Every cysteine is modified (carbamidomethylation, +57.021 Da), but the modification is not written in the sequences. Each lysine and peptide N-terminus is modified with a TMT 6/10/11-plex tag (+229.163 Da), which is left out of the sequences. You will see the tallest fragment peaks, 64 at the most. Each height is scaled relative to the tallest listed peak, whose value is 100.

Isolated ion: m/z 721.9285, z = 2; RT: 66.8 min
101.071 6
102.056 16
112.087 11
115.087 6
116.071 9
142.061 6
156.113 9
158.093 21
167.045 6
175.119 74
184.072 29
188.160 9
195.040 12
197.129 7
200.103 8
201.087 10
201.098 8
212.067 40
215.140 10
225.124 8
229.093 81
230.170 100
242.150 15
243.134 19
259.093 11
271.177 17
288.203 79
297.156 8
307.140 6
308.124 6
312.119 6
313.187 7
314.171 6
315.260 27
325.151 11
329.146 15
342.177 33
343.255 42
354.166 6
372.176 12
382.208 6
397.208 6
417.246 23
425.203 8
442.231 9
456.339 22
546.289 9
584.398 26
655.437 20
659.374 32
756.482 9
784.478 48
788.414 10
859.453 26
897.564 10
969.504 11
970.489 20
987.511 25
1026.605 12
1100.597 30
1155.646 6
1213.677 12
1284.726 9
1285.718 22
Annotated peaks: {"y1": 175.12, "y2": 288.20, "y3": 417.25, "y4": 546.29, "y5": 659.37, "y6": 788.41, "y7": 859.45, "y8": 987.51, "y9": 1100.60, "b1": 343.26, "b2": 456.34, "b3": 584.40, "b4": 655.44, "b5": 784.48, "b6": 897.56, "b7": 1026.61, "b8": 1155.65, "y1-NH3": 158.09, "y2-NH3": 271.18, "y8-H2O": 969.50, "y8-NH3": 970.49, "a1": 315.26, "a5": 756.48, "internal QA": 200.10, "internal AE": 201.09, "internal EI-CO": 215.14, "internal EI-H2O": 225.12, "internal LQ": 242.15, "internal EI": 243.13, "internal EE": 259.09, "internal LQA": 313.19, "internal AEI": 314.17, "internal QAE": 329.15, "internal EIE-H2O": 354.17, "internal EIE": 372.18, "internal LQAE": 442.23, "imm(Q)": 101.07, "imm(E)": 102.06, "imm(R-NH3)": 112.09, "intact tag": 230.17}
Matches:
1. LLQAEIEELR - 0.50
2. LLQAELEELR - 0.50

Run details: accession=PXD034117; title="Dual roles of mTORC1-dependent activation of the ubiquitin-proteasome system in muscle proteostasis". The sample originates from Mus musculus. Recorded for this sample: material: skeletal muscle. Peptides were produced with trypsin as the protease. These spectra were measured on Q Exactive HF.